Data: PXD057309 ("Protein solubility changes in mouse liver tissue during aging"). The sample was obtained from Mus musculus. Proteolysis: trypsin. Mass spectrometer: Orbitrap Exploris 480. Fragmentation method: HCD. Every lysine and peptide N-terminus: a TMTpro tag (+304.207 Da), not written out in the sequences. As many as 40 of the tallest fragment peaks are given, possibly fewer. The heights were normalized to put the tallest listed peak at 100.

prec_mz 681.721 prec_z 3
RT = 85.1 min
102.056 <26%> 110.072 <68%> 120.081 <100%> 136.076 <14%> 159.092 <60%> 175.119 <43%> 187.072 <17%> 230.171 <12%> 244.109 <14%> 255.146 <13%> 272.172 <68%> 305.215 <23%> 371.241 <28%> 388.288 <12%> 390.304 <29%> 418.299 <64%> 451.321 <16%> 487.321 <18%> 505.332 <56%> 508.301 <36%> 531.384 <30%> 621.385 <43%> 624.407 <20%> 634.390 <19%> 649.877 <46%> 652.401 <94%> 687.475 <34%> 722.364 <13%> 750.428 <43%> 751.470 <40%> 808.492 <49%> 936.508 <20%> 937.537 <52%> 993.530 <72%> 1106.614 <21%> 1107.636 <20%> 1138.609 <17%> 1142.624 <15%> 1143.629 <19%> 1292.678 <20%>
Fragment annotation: {"175.119": "y1 +R", "272.172": "y2 +P", "371.241": "y3 +V", "508.301": "y4 +H", "621.385": "y5 +L", "750.428": "y6 +E", "936.508": "y7 +W", "993.530": "y8 +G", "1106.614": "y9 +L", "1292.678": "y11 +GE", "418.299": "b1 +L", "505.332": "b2 +S", "652.401": "b3 +F", "751.470": "b4 +V", "808.492": "b5 +G", "937.537": "b6 +E", "1107.636": "b8 +LG", "255.146": "y2-17", "487.321": "b2-18", "634.390": "b3-18", "390.304": "a1", "624.407": "a3", "187.072": "int(GE)", "244.109": "int(GW)", "102.056": "Imm-E", "110.072": "Imm-H", "120.081": "Imm-F", "159.092": "Imm-W", "305.215": "tag ion"}
Top hit: LSFVGELGWELHVPR
Conf.: 99%
Molecular formula: C90[13C]7H148N22[15N]2O24 | Calculated monoisotopic mass: 2042.1274 Da | Explained intensity: 84% | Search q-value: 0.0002 | Source protein: Sarcosine dehydrogenase, mitochondrial (Sardh, Q99LB7) | Residues: 728-742 | Order taken from the database: none